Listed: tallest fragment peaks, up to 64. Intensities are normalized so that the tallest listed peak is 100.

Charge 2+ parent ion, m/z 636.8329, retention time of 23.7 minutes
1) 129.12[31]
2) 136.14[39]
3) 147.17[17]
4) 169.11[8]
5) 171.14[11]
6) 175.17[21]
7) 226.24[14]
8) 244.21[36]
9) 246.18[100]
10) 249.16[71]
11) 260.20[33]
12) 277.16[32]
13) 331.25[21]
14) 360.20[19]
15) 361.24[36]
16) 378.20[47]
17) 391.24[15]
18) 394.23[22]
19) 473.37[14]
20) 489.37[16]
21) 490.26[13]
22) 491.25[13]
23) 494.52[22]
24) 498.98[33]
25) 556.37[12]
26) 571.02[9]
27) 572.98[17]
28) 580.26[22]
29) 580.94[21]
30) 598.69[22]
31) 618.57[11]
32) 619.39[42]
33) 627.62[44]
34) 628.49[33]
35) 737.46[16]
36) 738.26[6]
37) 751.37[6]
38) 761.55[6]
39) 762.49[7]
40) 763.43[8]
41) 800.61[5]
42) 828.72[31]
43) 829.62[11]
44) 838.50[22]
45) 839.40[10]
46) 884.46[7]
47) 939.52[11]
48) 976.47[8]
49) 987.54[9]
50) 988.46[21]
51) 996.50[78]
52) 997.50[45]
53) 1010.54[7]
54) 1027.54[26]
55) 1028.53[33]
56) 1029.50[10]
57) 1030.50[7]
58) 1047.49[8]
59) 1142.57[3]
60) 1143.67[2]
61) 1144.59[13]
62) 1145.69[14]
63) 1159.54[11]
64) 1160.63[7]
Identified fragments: 136.14 [Y immonium], 175.17 [y1], 246.18 [y2], 249.16 [a2], 277.16 [b2], 360.20 [y6-18^2], 361.24 [y3], 489.37 [y4], 498.98 [y9^2], 580.26 [y10^2], 619.39 [y5-17 or b6-18], 627.62 [p-18^2], 737.46 [y6], 738.26 [y6 13C], 838.50 [y7], 839.40 [y7 13C], 884.46 [a8], 939.52 [y8], 996.50 [y9], 997.50 [y9 13C], 1010.54 [b9-17], 1027.54 [b9], 1142.57 [y10-17], 1143.67 [y10-17 13C], 1159.54 [y10], 1160.63 [y10 13C]
Hits:
1) LYGTTTFKDAR [very high, 99%]
Formula: C57H89N15O18 | Calculated monoisotopic mass: 1271.6510 Da | Explained intensity: 53% | Bonds covered: 9 of 10 | Protein: Exocyst complex component 6B (EXOC6B, Q9Y2D4) | Residues: 593-603 | Species: Homo sapiens

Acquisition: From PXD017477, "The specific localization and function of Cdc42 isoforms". Material from Homo sapiens was analysed. The study asks whether the two splice isoforms of CDC42, the ubiquitous (CDC42u) and the brain isoform (CDC42b), bind different partners. GFP-tagged constitutively active forms of each isoform, and a GFP-only control, were expressed in HEK cells and pulled down with GFP-Trap beads. Co-precipitated proteins were identified by LC-MS/MS with 4 replicates per condition. The sample: strain: HEK; material: cell lysate; extract: GFP-Trap immunoprecipitation, on-bead trypsin/LysC digest; time: 2 days after transfection. Digestion protease: trypsin. Acquired on Orbitrap Fusion with HCD. Low-resolution MS/MS; allow 0.5 m/z on fragment masses.